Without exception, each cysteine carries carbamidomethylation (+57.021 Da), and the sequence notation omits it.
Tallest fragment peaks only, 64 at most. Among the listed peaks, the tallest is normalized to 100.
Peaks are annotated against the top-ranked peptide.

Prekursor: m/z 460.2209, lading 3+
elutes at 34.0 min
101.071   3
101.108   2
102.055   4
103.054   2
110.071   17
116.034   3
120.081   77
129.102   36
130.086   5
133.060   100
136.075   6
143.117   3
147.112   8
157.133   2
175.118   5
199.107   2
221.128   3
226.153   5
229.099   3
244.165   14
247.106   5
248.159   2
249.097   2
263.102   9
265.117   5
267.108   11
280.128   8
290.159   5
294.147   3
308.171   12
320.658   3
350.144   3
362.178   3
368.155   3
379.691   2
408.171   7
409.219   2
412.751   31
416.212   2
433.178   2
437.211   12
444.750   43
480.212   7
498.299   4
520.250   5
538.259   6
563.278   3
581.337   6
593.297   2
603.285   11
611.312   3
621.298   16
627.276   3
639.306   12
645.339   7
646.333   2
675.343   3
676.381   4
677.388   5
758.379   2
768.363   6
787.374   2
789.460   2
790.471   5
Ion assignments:
m/z 101.108: a1
m/z 102.055: E immonium
m/z 120.081: F immonium
m/z 129.102: y1-H2O
m/z 130.086: y1-NH3
m/z 136.075: Y immonium
m/z 147.112: y1
m/z 379.691: y6++
m/z 437.211: y7++
m/z 593.297: y5-H2O
m/z 603.285: b5-H2O
m/z 611.312: y5
m/z 621.298: b5
m/z 758.379: y6
m/z 768.363: b6
What it could be:
1. KTEFDFSDYVK - 0.45

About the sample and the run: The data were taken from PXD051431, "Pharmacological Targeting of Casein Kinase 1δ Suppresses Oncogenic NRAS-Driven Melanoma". Sample source (organism): Homo sapiens. Sample details: material: cells; treatment: bait: FLAG-S-USP46; extract: tandem affinity purification (anti-FLAG then S-protein). For digestion, trypsin was used. Run on Q Exactive, fragmented with HCD.